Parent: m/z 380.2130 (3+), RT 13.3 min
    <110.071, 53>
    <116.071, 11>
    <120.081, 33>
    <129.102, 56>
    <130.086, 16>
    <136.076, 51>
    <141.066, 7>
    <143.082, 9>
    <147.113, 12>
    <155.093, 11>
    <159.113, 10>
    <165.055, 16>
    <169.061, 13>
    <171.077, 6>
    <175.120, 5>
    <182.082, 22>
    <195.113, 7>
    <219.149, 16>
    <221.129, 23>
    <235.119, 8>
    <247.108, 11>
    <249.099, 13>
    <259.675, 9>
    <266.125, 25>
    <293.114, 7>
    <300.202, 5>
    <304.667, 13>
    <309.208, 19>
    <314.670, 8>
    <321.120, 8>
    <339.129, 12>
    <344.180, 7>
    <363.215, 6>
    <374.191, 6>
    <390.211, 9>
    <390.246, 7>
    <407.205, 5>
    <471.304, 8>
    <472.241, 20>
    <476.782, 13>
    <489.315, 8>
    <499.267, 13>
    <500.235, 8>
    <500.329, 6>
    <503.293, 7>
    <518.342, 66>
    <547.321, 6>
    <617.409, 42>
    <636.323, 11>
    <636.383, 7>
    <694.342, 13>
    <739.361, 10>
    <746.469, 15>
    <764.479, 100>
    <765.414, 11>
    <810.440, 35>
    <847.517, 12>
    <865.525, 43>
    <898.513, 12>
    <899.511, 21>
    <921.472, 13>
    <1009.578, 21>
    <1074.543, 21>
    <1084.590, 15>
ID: EGSTFVSRKK
Probability correct: 99%
Molecular formula: C49H83N15O16
Theoretical neutral mass: 1137.6142 Da
Error: +2.6 ppm
Explained intensity: 44%
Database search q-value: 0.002
Peak annotations: 147.113 is y1 | 518.342 is y4 | 259.675 is y4++ | 617.409 is y5 | 309.208 is y5++ | 764.479 is y6 | 865.525 is y7 | 476.782 is y8++ | 1009.578 is y9 | 129.102 is y1-H2O | 130.086 is y1-NH3 | 500.329 is y4-H2O | 300.202 is y5-H2O++ | 746.469 is y6-H2O | 847.517 is y7-H2O | 169.061 is b2-H2O | 471.304 is int VSRK | 120.081 is F immonium

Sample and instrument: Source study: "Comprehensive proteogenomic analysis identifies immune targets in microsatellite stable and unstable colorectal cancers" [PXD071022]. The sample material stems from Homo sapiens. Sample conditions: material: primary tumor tissue (colon); clinical group: colorectal adenocarcinoma; extract: HLA class I peptides (W6/32 immunoprecipitation). These peptides were analyzed without prior protease digestion. Measurements were performed with Orbitrap Ascend as the instrument.